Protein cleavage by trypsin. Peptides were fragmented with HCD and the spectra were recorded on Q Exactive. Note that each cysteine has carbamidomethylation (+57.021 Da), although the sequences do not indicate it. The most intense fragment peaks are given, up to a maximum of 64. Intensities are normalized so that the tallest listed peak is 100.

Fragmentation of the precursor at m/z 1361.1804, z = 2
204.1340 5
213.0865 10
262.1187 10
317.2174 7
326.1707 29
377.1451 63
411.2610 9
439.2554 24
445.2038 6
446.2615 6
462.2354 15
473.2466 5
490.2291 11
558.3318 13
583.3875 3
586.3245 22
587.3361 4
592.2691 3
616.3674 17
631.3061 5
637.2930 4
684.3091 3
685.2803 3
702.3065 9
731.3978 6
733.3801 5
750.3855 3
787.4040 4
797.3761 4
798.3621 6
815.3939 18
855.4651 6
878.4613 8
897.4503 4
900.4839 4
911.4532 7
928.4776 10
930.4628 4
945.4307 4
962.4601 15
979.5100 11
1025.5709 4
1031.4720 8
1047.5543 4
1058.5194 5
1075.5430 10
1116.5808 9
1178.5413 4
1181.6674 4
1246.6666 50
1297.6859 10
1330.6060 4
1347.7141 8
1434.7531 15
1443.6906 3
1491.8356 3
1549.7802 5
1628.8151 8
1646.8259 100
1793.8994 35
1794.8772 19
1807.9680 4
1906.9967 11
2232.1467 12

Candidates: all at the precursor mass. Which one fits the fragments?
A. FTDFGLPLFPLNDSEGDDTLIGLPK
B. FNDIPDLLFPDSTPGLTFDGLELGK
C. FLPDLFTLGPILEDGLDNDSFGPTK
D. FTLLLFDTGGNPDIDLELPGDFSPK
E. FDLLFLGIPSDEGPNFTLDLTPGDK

Best fit: B
Count the b and y ions that match: 0 for A, 24 for B, 3 for C, 0 for D and 0 for E.

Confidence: 0.99
Peaks accounted for: {"y2": 204.1340, "int PD": 213.0865, "b2": 262.1187, "y3": 317.2174, "int DIP": 326.1707, "b3": 377.1451, "int IPDL": 439.2554, "y4": 446.2615, "a4": 462.2354, "b4": 490.2291, "int PDLLF": 586.3245, "y6": 616.3674, "int PGLTFD": 631.3061, "b6-NH3": 685.2803, "b6": 702.3065, "y7": 731.3978, "a7": 787.4040, "b7-H2O": 797.3761, "b7-NH3": 798.3621, "b7": 815.3939, "y8": 878.4613, "y17++": 897.4503, "a8": 900.4839, "b8-NH3": 911.4532, "b8": 928.4776, "y9": 979.5100, "a9": 1047.5543, "b9-NH3": 1058.5194, "b9": 1075.5430, "y21++": 1116.5808, "y12": 1246.6666, "y13": 1347.7141, "y14": 1434.7531, "y15": 1549.7802, "y16-H2O": 1628.8151, "y16": 1646.8259, "y17": 1793.8994, "y18": 1906.9967, "y21": 2232.1467}